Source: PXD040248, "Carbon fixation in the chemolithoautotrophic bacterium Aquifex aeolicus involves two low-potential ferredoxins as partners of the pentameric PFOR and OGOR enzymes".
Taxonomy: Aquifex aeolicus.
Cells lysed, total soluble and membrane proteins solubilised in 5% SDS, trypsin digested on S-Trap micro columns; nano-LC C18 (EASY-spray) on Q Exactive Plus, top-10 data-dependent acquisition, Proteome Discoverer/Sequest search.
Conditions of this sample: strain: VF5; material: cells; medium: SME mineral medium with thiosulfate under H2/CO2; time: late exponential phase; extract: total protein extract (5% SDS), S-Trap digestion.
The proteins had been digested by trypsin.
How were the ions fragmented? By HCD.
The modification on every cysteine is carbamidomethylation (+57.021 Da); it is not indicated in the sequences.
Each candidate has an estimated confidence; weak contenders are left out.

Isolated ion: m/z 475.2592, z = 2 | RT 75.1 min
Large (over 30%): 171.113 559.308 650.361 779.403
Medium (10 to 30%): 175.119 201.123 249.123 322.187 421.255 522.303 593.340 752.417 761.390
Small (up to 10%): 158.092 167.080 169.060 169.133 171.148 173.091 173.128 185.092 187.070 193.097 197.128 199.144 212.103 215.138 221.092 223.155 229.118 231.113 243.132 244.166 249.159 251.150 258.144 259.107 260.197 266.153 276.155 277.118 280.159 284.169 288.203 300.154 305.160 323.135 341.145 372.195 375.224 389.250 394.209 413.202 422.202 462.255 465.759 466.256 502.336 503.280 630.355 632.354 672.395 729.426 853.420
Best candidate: GLEGATVFR - 0.99
Elemental formula: C42H68N12O13; Calculated monoisotopic mass: 948.5029 Da; Share of listed intensity explained: 61%; Cleavages seen: 7 of 8; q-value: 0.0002; From protein: UPF0166 protein aq_450 (aq_450, O66758); Location: 36-44; Protein's organism: Aquifex aeolicus; Observed mass: 948.504 Da
Marked peaks: y_6 = 650.361, y_7 = 779.403, b_2 = 171.113, y_4 = 522.303, y_2 = 322.187, y_1 = 175.119, y_3 = 421.255, y_7-H2O = 761.390, y_5 = 593.340, internal TV = 201.123, internal LE-CO = 215.138, y_2-NH3 = 305.160, internal LE = 243.132, precursor-H2O^2 = 466.256, internal EG = 187.070, internal EG-H2O = 169.060, internal TV-CO = 173.128, y_6-H2O = 632.354, y_1-NH3 = 158.092, b_3 = 300.154, internal AT = 173.091